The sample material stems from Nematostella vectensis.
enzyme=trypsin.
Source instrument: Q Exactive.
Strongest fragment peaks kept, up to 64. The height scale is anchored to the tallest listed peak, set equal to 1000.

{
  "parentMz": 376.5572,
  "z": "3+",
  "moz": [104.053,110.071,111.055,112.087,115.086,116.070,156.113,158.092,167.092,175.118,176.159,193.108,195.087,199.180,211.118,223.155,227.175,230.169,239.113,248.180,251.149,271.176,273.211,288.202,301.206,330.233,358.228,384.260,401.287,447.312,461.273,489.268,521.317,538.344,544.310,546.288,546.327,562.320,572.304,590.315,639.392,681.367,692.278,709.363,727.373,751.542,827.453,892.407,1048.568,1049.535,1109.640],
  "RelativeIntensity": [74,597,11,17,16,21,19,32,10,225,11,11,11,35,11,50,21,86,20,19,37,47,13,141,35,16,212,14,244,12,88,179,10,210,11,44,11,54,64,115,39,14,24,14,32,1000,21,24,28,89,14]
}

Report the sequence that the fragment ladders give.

Neutral precursor mass: 1126.650 Da, from m/z 376.5572 at charge 3+.

y series, C-terminal residue first, counted from water plus a proton (19.018):
y1 175.118: +156.100 = R
y2 288.202: +113.084 = L/I
y3 401.287: +113.085 = L/I
y4 538.344: +137.057 = H
y5 639.392: +101.048 = T
y7 827.453: +188.061 = a mass that would fit G + M, or S + T
Subtract the last y ion from the whole peptide (MH+): 300.20 = A with the terminal +229.16

The b-ion series, read from the N-terminus, with a start of 1.007 (one proton):
b1 301.206: +300.199 = A with the terminal +229.16
b2 358.228: +57.022 = G
b3 489.268: +131.040 = M
b4 590.315: +101.047 = T
b5 727.373: +137.058 = H
Last b -> MH+ - H2O (whole peptide): 382.27 = residues left unassigned

Peptide match (+229.16)-AGMTHILR; calc. mass 1126.648 Da. The masses do not tell L from I, so that choice is not read from the ladders.

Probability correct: 0.99
Fragment matches: 104.053 = imm M; 110.071 = imm H; 112.087 = imm R-NH3; 158.092 = y1-NH3+; 175.118 = y1+; 199.180 = IL-CO internal; 211.118 = TH-CO internal; 223.155 = HI-CO internal; 227.175 = IL internal; 230.169 = whole tag; 239.113 = TH internal; 251.149 = HI internal; 271.176 = y2-NH3+; 273.211 = a1+; 288.202 = y2+; 301.206 = b1+; 330.233 = a2+; 358.228 = b2+; 384.260 = y3-NH3+; 401.287 = y3+; 461.273 = a3+; 489.268 = b3+; 521.317 = y4-NH3+; 538.344 = y4+; 562.320 = a4+; 572.304 = b4-H2O+; 590.315 = b4+; 639.392 = y5+; 709.363 = b5-H2O+; 727.373 = b5+; 827.453 = y7+